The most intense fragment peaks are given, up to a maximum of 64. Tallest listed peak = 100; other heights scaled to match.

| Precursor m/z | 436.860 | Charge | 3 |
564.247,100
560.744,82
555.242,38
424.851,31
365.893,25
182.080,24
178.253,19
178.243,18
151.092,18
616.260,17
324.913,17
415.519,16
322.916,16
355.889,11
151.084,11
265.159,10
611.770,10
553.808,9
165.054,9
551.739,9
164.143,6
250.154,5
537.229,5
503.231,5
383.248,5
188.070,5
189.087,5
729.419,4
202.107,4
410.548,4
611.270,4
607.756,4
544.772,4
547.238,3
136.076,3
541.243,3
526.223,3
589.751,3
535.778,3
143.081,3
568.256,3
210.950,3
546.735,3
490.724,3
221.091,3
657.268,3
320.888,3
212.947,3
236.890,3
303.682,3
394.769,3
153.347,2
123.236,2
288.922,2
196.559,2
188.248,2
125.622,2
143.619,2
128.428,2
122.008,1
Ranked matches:
#1 STDGKHWWEY (probable)
Modified residues: none
Molecular formula: C61H77N15O18
Matched intensity: 44%
Bond coverage: 4 of 9
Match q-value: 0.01
Measured neutral mass: 1307.558 Da
Order not shown by the fragments: G4-E9
Fragment matches:
- y1, 182.080
- y7++, 503.231
- y8++, 560.744
- y9++, 611.270
- b2, 189.087
- b9++, 564.247
- y8-H2O++, 551.739
- b8-H2O++, 490.724
- b9-H2O++, 555.242
- Y immonium, 136.076

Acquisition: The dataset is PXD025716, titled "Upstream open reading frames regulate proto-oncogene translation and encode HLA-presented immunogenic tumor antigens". The origin of the sample is Homo sapiens. Prep note: protease digestion skipped. These are CID spectra.